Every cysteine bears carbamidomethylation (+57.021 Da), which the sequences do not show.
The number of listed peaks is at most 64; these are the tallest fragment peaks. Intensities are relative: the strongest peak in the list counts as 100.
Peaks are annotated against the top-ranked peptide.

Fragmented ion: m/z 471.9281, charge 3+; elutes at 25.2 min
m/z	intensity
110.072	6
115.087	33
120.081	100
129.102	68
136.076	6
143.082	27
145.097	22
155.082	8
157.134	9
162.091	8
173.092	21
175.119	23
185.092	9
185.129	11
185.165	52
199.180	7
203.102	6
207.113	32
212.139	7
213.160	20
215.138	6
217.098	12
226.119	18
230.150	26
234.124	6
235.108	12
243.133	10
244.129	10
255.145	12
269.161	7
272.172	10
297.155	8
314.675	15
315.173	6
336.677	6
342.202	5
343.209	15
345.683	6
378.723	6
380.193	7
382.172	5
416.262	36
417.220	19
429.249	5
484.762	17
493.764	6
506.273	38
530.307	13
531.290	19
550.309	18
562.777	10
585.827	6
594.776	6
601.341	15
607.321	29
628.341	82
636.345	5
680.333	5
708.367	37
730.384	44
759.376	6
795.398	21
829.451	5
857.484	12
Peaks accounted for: 628.34 is y6; 416.26 is y4; 115.09 is a2; 143.08 is b2; 175.12 is y1; 531.29 is y5; 226.12 is b3-H2O; 550.31 is y10++; 484.76 is y9-H2O++; 314.68 is y6++; 857.48 is y8; 244.13 is b3; 297.16 is b4-H2O; 585.83 is y11++; 493.76 is y9++; 378.72 is y7++; 429.25 is y8++
Best match: AATALETKPDGLAR
Match confidence: 99%
Other contenders: n/a
Elemental formula: C60H104N18O21
Calculated mass: 1412.7623 Da
Error: +0.1 ppm
From protein: Uncharacterized protein (MXAN_4180, Q1D4R8)
Protein positions: 233-246
Protein's organism: Myxococcus xanthus
Measured neutral mass: 1412.762 Da
Likely co-fragmented peptide: FSTTYAPR [z=2] - 235.11 is b2; 272.17 is y2; 343.21 is y3; 506.27 is y4; 607.32 is y5; 708.37 is y6; 795.40 is y7

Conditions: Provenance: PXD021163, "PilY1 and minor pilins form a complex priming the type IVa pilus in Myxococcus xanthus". The analysed material came from Myxococcus xanthus DK 1622. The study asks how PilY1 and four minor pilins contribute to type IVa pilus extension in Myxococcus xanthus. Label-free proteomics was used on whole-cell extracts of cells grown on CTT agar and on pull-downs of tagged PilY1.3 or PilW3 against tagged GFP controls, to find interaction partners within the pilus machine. The sample: strain: DK1622 derivative. Protease: trypsin. Measurements were performed with Q Exactive as the instrument.